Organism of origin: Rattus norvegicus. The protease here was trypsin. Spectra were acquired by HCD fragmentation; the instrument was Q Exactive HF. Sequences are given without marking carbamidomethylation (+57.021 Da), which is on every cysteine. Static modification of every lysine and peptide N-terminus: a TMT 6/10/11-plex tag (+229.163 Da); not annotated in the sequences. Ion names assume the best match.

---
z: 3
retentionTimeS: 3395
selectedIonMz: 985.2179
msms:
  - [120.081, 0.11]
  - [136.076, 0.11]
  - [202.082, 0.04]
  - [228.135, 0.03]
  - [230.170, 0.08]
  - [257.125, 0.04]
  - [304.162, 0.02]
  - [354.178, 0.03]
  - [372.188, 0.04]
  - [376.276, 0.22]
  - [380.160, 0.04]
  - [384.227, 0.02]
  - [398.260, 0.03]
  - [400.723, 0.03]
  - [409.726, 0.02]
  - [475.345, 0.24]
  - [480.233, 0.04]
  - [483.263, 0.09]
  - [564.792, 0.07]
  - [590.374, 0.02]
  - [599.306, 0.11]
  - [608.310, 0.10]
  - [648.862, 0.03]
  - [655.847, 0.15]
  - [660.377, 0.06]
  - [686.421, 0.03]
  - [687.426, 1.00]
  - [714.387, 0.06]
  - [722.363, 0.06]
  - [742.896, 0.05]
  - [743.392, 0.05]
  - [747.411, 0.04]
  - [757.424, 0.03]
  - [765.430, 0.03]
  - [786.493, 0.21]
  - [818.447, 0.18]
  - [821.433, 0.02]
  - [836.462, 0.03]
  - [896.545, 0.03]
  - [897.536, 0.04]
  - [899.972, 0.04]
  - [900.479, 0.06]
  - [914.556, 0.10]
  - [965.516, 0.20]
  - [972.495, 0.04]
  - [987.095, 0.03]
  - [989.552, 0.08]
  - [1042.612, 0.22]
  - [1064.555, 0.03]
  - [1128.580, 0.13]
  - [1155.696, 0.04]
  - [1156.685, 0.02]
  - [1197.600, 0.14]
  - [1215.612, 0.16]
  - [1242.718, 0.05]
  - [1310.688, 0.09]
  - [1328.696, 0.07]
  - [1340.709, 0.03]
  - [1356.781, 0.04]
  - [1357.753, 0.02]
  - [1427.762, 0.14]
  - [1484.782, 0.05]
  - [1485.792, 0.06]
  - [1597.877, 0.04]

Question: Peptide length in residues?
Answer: 24 residues in total.

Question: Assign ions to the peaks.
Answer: y1 +K = 376.28; y2 +V = 475.35; y3 +D = 590.37; y4 +P = 687.43; y5 +V = 786.49; y6 +Q = 914.56; y8 +GA = 1042.61; y9 +L = 1155.70; y10 +S = 1242.72; y11 +N = 1356.78; b4 = 660.38; b5 +S = 747.41; b6 +A = 818.45; b7 +F = 965.52; b8 +Y = 1128.58; b9 +S = 1215.61; b10 +I = 1328.70; b11 +V = 1427.76; b12 +G = 1484.78; b13 +L = 1597.88; y6-H2O = 896.55; b9-H2O = 1197.60; b10-H2O = 1310.69; internal-NS = 202.08; internal-LN = 228.14; internal-GAQ = 257.13; internal-GLNS = 372.19; internal-VGLN = 384.23; immonium F = 120.08; immonium Y = 136.08; tag ion = 230.17; b12+i = 1485.79

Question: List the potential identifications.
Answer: TSLESAFYSIVGLNSLGAQVPDVK (confidence 99%)

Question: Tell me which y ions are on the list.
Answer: y1, y2, y3, y4, y5, y6, y8, y9, y10 and y11.